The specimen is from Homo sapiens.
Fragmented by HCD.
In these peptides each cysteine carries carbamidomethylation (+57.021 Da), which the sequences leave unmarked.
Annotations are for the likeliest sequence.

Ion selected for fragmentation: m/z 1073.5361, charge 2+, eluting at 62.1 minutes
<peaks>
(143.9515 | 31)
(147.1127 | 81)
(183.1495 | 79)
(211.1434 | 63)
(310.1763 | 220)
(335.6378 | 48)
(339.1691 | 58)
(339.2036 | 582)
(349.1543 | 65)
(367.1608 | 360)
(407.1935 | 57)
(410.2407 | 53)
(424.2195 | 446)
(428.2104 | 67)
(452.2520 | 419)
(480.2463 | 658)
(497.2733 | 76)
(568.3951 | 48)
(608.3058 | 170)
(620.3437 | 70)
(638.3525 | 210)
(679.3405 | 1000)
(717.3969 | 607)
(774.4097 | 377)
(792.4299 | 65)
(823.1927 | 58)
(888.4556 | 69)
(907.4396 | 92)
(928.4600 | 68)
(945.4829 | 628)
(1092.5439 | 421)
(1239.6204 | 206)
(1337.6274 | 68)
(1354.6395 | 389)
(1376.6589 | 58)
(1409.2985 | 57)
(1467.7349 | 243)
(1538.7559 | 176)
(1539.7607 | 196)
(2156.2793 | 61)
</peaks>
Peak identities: 147.1127 -> y1, 310.1763 -> y2, 424.2195 -> y3, 620.3437 -> y5, 717.3969 -> y6, 774.4097 -> y7, 888.4556 -> y8, 945.4829 -> y9, 1092.5439 -> y10, 1239.6204 -> y11, 1354.6395 -> y12, 1467.7349 -> y13, 1538.7559 -> y14, 367.1608 -> b4, 480.2463 -> b5, 608.3058 -> b6, 679.3405 -> b7, 792.4299 -> b8, 907.4396 -> b9, 407.1935 -> y3-NH3, 928.4600 -> y9-NH3, 1337.6274 -> y12-NH3, 349.1543 -> b4-H2O, 339.1691 -> a4, 452.2520 -> a5, 183.1495 -> PL-CO internal, 211.1434 -> PL internal, 339.2036 -> PLQ internal, 410.2407 -> PLQA internal, 638.3525 -> PLQALD internal, 1539.7607 -> y14 M+1
Assignment: (pyro)-QASPLQALDFFGNGPPVNYK - 0.99
Modifications: cyclisation to pyroglutamate on the N-terminus
Molecular formula: C100H144N24O29
Calculated mass: 2145.0531 Da
Share of listed intensity explained: 94%
Bonds covered: 15 of 19
Observed mass: 2145.058 Da